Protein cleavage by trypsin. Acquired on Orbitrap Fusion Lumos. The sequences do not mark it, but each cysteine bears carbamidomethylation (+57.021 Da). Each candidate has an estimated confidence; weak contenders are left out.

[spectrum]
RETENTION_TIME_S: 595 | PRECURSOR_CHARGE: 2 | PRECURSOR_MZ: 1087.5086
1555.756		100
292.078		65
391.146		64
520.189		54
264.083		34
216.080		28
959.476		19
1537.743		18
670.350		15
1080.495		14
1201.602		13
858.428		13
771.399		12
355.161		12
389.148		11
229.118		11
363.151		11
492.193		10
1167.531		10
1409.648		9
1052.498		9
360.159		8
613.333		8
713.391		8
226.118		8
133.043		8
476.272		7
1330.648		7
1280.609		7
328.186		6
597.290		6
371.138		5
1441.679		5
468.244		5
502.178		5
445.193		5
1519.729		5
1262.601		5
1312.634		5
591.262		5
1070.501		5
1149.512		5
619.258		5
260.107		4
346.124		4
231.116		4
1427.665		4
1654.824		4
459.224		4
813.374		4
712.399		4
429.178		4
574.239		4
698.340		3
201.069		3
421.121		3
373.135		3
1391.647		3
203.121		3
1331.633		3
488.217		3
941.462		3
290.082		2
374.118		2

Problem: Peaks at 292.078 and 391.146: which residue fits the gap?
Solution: The gap comes to 99.068. The residue that fits is valine (V), residue mass 99.068.

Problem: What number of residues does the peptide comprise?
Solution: 19 residues long.

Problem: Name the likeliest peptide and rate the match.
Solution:
1. CMVEVPQELETSTGHSLEK (prob. 0.99)

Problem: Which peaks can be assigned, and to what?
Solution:
  133.043 a1+
  203.121 internal MV-CO
  226.118 internal PQ
  229.118 internal VE
  231.116 internal MV
  264.083 a2+
  292.078 b2+
  328.186 internal VEV
  355.161 internal PQE
  360.159 internal MVE
  363.151 a3+
  373.135 b3-H2O+
  391.146 b3+
  459.224 internal MVEV
  468.244 internal PQEL
  476.272 y4+
  492.193 a4+
  502.178 b4-H2O+
  520.189 b4+
  591.262 a5+
  597.290 internal PQELE
  613.333 y5+
  619.258 b5+
  670.350 y6+
  771.399 y7+
  858.428 y8+
  941.462 y9-H2O+
  959.476 y9+
  1070.501 y10-H2O+
  1201.602 y11+
  1312.634 y12-H2O+
  1330.648 y12+
  1441.679 y13-NH3+
  1537.743 y14-H2O+
  1555.756 y14+
  1654.824 y15+

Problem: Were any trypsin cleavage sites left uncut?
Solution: No missed sites.

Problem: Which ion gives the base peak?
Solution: At m/z 1555.756: y14+, corresponding to the last 14 residues (PQELETSTGHSLEK), charge 1+.

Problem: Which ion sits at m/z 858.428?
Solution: Ion: y8+. m/z: 858.428. Corresponds to the last 8 residues (STGHSLEK), charge 1+.

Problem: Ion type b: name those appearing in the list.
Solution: b2, b3, b4 and b5.